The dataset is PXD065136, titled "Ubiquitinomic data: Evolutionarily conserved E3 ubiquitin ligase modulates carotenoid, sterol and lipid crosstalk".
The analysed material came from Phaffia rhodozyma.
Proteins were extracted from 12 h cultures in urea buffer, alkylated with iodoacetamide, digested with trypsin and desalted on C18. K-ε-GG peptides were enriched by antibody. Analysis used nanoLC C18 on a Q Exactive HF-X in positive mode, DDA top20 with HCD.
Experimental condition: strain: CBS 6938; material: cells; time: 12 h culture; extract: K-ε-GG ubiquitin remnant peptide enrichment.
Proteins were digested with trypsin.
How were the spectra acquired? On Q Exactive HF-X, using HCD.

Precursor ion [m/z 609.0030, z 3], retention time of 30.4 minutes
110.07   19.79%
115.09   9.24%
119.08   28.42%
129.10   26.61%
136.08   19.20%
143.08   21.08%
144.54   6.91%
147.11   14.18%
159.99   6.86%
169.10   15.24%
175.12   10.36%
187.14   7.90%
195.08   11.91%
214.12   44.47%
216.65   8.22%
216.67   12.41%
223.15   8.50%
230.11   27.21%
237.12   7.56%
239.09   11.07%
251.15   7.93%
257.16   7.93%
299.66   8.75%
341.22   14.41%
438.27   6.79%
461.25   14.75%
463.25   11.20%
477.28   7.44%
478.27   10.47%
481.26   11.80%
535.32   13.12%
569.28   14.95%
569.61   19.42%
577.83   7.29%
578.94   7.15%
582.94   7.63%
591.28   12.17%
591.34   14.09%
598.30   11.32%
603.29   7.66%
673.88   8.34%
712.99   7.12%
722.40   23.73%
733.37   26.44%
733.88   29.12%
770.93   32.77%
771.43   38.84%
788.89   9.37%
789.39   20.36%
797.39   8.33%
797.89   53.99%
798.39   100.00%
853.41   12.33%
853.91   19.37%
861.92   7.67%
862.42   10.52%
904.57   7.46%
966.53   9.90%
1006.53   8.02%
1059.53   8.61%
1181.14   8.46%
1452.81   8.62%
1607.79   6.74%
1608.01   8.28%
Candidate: AAAAPPPSVSK(gg)QAPPPPK
How sure: confident, 99%
Modifications: a diglycine remnant of ubiquitin on K11; Monoisotopic mass: 1823.9894 Da; Mass error: -1.2 ppm; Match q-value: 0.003; Taxon: Phaffia rhodozyma; Observed mass: 1823.987 Da
Fragment matches: 214.12 [b3]; 771.43 [y14++ 13C]; 770.93 [y14++]; 129.10 [y1-H2O]; 722.40 [y13++]; 143.08 [b2]; 461.25 [b6-H2O]; 341.22 [y3]; 147.11 [y1]; 535.32 [y5]; 478.27 [int PPPSV]; 115.09 [a2]; 673.88 [y12++]; 438.27 [y4]